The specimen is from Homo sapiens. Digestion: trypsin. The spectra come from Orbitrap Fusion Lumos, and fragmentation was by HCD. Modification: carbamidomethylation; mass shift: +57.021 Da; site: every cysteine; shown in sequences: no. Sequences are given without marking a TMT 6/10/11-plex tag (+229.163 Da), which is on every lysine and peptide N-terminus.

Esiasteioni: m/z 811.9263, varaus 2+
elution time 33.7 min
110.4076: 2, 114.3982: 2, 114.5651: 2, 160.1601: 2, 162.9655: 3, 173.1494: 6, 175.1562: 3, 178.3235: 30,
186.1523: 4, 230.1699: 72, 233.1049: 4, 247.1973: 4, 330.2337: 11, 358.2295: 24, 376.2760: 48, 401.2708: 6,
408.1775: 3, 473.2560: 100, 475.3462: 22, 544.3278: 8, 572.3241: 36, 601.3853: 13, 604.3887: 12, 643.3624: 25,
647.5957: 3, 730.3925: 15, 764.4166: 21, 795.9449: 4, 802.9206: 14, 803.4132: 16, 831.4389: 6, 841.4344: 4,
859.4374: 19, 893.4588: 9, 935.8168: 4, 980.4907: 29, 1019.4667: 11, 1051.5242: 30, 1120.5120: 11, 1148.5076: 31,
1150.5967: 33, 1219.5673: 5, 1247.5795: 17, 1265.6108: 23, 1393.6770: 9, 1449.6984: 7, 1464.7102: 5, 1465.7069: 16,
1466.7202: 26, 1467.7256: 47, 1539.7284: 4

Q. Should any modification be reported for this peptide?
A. Nope.

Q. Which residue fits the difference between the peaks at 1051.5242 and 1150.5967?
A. The spacing comes out at 99.0725. That corresponds to valine (V), residue mass 99.0684.

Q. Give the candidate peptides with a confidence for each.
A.
1) QDVASECEVK, near certain

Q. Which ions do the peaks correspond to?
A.
y_1 +K	376.2760
y_2 +V	475.3462
y_3 +E	604.3887
y_4 +C	764.4166
y_5 +E	893.4588
y_6 +S	980.4907
y_7 +A	1051.5242
y_8 +V	1150.5967
b_1 +Q	358.2295
b_2 +D	473.2560
b_3 +V	572.3241
b_4 +A	643.3624
b_5 +S	730.3925
b_6 +E	859.4374
b_7 +C	1019.4667
b_8 +E	1148.5076
b_9 +V	1247.5795
a_1	330.2337
a_3	544.3278
a_6	831.4389
a_8	1120.5120
parent-H2O(2+)	802.9206
parent-NH3(2+)	803.4132
whole tag	230.1699

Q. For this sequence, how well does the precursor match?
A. The theoretical value, m/z 811.9266, yields a relative error of -0.4 ppm.

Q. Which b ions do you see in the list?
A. b1, b2, b3, b4, b5, b6, b7, b8 and b9.

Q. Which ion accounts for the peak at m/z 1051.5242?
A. The peak at m/z 1051.5242 comes from y_7, that is, the last 7 residues (ASECEVK), charge 1+.